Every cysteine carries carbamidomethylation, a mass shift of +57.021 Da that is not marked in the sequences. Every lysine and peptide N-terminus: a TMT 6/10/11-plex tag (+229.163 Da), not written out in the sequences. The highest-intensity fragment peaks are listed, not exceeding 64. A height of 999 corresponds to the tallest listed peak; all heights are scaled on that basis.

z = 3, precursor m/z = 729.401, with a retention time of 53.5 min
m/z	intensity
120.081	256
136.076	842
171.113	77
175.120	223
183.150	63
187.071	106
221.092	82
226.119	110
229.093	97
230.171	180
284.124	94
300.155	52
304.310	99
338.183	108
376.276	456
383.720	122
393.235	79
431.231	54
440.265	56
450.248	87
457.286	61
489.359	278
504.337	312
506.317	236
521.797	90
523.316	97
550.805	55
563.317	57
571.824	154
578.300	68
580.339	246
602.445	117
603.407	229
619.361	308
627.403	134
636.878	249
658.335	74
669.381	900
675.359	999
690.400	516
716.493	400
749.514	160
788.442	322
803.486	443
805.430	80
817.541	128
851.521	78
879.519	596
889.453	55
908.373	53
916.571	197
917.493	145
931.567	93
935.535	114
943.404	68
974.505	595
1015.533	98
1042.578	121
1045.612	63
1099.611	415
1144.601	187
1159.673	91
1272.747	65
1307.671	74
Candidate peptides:
* YLYPLYGLGELPQGFAR | 99%
Monoisotopic mass: 2185.1775 Da | Intensity explained: 54% | Order not shown by the fragments: P4-L5, G14-A16
Annotation:
120.081	256	immonium F
136.076	842	immonium Y
171.113	77	internal GL
175.120	223	y1
183.150	63	none
187.071	106	internal GE
221.092	82	internal YG
226.119	110	internal PQ
229.093	97	none
230.171	180	whole tag
284.124	94	none
300.155	52	internal LGE
304.310	99	none
338.183	108	y6++
376.276	456	none
383.720	122	none
393.235	79	b1
431.231	54	internal PLYG
440.265	56	none
450.248	87	y4
457.286	61	none
489.359	278	none
504.337	312	none
506.317	236	b2
521.797	90	none
523.316	97	none
550.805	55	none
563.317	57	none
571.824	154	none
578.300	68	y5
580.339	246	none
602.445	117	none
603.407	229	none
619.361	308	none
627.403	134	none
636.878	249	none
658.335	74	y6-NH3
669.381	900	b3
675.359	999	y6
690.400	516	none
716.493	400	none
749.514	160	none
788.442	322	y7
803.486	443	none
805.430	80	none
817.541	128	none
851.521	78	a5
879.519	596	b5
889.453	55	none
908.373	53	none
916.571	197	none
917.493	145	y8
931.567	93	none
935.535	114	none
943.404	68	none
974.505	595	y9
1015.533	98	none
1042.578	121	b6
1045.612	63	none
1099.611	415	b7
1144.601	187	y11
1159.673	91	none
1272.747	65	none
1307.671	74	y12

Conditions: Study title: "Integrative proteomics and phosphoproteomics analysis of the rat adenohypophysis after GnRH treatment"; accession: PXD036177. Organism of origin: Rattus norvegicus. Sample conditions: material: adenohypophysis; multiplexed conditions: negative control and GnRH (gonadorelin) treated. Digestion of the proteins employed trypsin. Note that the data were acquired on Q Exactive HF with HCD fragmentation.